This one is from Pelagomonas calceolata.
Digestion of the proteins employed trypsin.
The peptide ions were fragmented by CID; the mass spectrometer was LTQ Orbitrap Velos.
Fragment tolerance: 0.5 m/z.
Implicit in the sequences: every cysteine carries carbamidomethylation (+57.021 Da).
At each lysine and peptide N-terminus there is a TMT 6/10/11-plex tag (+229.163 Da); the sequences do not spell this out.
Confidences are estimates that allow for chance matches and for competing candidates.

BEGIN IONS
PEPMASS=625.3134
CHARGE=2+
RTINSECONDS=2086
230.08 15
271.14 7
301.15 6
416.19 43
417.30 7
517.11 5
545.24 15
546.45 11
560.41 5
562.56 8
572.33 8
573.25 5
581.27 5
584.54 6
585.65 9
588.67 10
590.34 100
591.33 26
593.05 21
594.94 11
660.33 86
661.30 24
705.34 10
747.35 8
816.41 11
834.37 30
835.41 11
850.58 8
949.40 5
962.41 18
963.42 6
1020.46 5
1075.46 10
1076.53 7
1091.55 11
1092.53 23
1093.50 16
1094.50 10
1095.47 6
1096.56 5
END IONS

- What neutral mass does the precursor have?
  1248.612 Da, the result of (m/z minus 1.00728) times 2.

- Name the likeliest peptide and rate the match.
  ADEDSSQLR
Reliability: 0.99

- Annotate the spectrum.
  271.14 (y2-NH3) | 301.15 (b1) | 416.19 (b2 or y3) | 545.24 (b3) | 572.33 (y5-H2O) | 590.34 (y5) | 591.33 (y5 isotope) | 660.33 (b4) | 661.30 (b4 isotope) | 705.34 (y6) | 747.35 (b5) | 816.41 (y7-H2O or b6-H2O) | 834.37 (y7 or b6) | 949.40 (y8) | 962.41 (b7) | 963.42 (b7 isotope) | 1075.46 (b8) | 1076.53 (b8 isotope)

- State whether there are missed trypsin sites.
  No, none.

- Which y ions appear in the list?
  y5, y6 and y8.

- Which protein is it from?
  Dynamin-type G domain-containing protein (PECAL_4P01180, A0A8J2X3H9), residues 382 to 390; it is shared, with other genes numbering 1.

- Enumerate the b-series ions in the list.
  b1, b3, b4, b5, b7 and b8.